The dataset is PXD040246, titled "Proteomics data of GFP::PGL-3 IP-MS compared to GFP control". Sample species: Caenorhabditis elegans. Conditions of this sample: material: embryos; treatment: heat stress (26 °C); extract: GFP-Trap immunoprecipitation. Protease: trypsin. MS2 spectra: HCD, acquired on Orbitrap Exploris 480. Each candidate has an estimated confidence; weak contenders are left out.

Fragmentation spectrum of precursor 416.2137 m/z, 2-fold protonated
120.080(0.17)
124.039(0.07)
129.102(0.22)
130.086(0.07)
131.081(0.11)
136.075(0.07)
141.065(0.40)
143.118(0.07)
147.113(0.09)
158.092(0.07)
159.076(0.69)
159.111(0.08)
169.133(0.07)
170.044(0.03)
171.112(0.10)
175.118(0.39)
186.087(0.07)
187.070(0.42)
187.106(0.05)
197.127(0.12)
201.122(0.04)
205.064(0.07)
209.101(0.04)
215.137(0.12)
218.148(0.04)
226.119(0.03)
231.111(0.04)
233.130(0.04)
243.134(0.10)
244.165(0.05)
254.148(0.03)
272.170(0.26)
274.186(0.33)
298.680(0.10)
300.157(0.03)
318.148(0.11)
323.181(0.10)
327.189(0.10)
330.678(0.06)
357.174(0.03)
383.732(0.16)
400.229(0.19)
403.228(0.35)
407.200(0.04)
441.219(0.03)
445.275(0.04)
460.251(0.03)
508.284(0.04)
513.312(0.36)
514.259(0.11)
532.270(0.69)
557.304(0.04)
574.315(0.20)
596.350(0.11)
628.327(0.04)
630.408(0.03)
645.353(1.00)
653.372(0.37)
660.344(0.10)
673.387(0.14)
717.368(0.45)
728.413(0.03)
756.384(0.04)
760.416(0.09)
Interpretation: GELEEVR
How sure: uncertain
Other contenders: GEIEEVR (uncertain)
Leucine and isoleucine cannot be told apart here.
Precursor neutral mass: 830.413 Da
Peak annotations for the first candidate: 158.092: y1-NH3; 159.076: a2; 175.118: y1; 187.070: b2; 215.137: int. EL-CO; 243.134: int. EL; 274.186: y2; 300.157: b3; 323.181: y5 2+; 403.228: y3; 514.259: y4-H2O; 532.270: y4; 628.327: y5-NH3; 645.353: y5; 756.384: y6-H2O